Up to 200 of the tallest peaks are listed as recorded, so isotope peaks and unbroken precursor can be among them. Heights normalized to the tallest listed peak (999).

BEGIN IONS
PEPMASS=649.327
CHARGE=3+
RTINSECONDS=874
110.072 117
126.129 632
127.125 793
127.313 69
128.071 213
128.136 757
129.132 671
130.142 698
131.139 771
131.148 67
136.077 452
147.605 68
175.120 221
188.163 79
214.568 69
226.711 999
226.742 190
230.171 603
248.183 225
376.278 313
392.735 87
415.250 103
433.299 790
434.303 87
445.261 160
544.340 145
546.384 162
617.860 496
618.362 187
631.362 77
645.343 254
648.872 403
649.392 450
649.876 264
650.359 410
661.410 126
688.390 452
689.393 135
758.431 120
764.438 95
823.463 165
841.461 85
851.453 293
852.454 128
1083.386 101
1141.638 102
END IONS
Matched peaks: 127.13 [reporter ion], 433.30 [y_2], 131.14 [reporter ion], 128.14 [reporter ion], 130.14 [reporter ion], 129.13 [reporter ion], 126.13 [reporter ion], 230.17 [cleaved tag], 688.39 [b_5], 136.08 [imm(Y)], 376.28 [y_1], 851.45 [b_6], 823.46 [a_6], 546.38 [y_3], 445.26 [b_2], 544.34 [b_3], 689.39 [b_5 isotope], 852.45 [b_6 isotope], 661.41 [y_4], 758.43 [y_5-H2O], 434.30 [y_2 isotope], 631.36 [b_4], 131.15 [reporter ion]
Match: [TMT6plex]-SQVSGYM[Oxidation]GDDDLGK[TMT6plex] - 99%
Modifications: a TMT 6/10/11-plex tag on the N-terminus, oxidation on M7 and a TMT 6/10/11-plex tag on K14; Chemical formula: C76[13C]8H134N18[15N]2O30S; Monoisotopic mass: 1944.9505 Da; Explained intensity: 62%; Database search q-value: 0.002; Neutral mass: 1944.959 Da; Residues the ladder does not order: S1-Q2, M7-D10

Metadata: The material is from Arabidopsis thaliana. Sample conditions: material: whole seedlings. Proteins were proteolysed with trypsin. Note that the data were acquired on Q Exactive with HCD fragmentation.